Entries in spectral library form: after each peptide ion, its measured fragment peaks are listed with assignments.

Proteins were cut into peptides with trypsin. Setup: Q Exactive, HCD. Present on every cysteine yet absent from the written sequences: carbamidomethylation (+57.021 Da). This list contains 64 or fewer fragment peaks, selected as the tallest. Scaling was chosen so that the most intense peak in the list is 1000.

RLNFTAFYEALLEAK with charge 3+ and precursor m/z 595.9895
<peaks>
	703.383 = 1000 <b6>
	136.075 = 840 <imm(Y)>
	850.453 = 800 <b7>
	773.434 = 562 <y7>
	644.392 = 472 <y6>
	936.497 = 338 <y8>
	460.274 = 243 <y4>
	307.672 = 222 <b5-H2O(2+)>
	218.149 = 212 <y2>
	573.358 = 202 <y5>
	822.448 = 199
	628.376 = 174
	675.390 = 161 <a6>
	293.112 = 158 <internal-YE>
	283.142 = 157 <internal-FY-CO>
	632.347 = 145 <b5>
	329.180 = 143 <y3-H2O>
	347.190 = 129 <y3>
	614.335 = 127 <b5-H2O>
	529.343 = 123
	531.299 = 115 <b4>
	1013.509 = 114 <b8>
	369.247 = 110
	755.428 = 107 <y7-H2O>
	314.169 = 60 <internal-EAL>
	482.332 = 59
	1083.558 = 58 <y9>
	265.117 = 58 <internal-YE-CO>
	411.185 = 54
	175.118 = 54
	384.233 = 53 <b3>
	427.253 = 51 <internal-EALL>
	131.081 = 49
	1142.545 = 49 <b9>
	129.101 = 48 <y1-H2O>
	159.076 = 48
	229.117 = 48
	130.086 = 47 <y1-NH3>
	218.790 = 47
	147.112 = 46 <y1>
	633.342 = 45
	364.146 = 45 <internal-YEA>
	159.091 = 44
	231.113 = 43
	343.190 = 42 <b6-H2O(2+)>
	298.209 = 42 <internal-ALL>
	398.203 = 42
	201.122 = 41 <y2-NH3>
	228.134 = 41 <internal-LN>
	1213.600 = 41 <b10>
	631.363 = 41
	437.312 = 40
	659.341 = 39
	458.303 = 39
	311.136 = 39 <internal-FY>
	200.139 = 38 <y2-H2O>
	337.158 = 37
	454.337 = 37
	823.469 = 36
	243.132 = 35 <internal-LE>
	230.112 = 35
	656.358 = 34
	486.294 = 34
	487.303 = 34
</peaks>
Est. probability: 99%